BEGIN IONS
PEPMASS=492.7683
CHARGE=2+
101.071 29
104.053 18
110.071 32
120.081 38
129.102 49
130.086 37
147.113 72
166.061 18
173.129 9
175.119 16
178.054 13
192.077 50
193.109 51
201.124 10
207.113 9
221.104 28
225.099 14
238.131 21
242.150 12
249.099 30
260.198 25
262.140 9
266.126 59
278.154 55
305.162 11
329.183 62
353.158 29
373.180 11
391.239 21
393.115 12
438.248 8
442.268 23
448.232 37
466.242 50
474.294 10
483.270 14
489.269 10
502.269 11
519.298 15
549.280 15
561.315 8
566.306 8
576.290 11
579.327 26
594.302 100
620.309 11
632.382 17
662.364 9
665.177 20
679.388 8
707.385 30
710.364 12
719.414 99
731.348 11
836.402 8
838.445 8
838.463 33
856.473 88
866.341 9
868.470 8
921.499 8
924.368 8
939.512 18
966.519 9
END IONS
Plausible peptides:
1. HAEKIQMK, 40%
2. QLHSLAGMK, 20%
Fragment matches under the best match:
* 147.113 = y1
* 278.154 = y2
* 519.298 = y4
* 466.242 = b4
* 579.327 = b5
* 707.385 = b6
* 129.102 = y1-H2O
* 130.086 = y1-NH3
* 502.269 = y4-NH3
* 448.232 = b4-H2O
* 561.315 = b5-H2O
* 438.248 = a4
* 679.388 = a6
* 329.183 = int AEK
* 442.268 = int AEKI
* 101.071 = immonium Q
* 104.053 = immonium M
* 110.071 = immonium H

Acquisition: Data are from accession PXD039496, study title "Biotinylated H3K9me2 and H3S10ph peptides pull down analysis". This sample is of Mus musculus origin. Recorded for this sample: strain: EGFP-SSC cell line; material: spermatogonial stem cell lysate; treatment: H3K9me2 peptide bait; time: 48 h differentiation co-culture; extract: biotin-streptavidin peptide pull-down, on-bead digest. Protease: trypsin. These spectra were measured on Orbitrap Fusion Lumos. Fragment peaks have been charge-reduced to 1+ wherever their charge could be determined.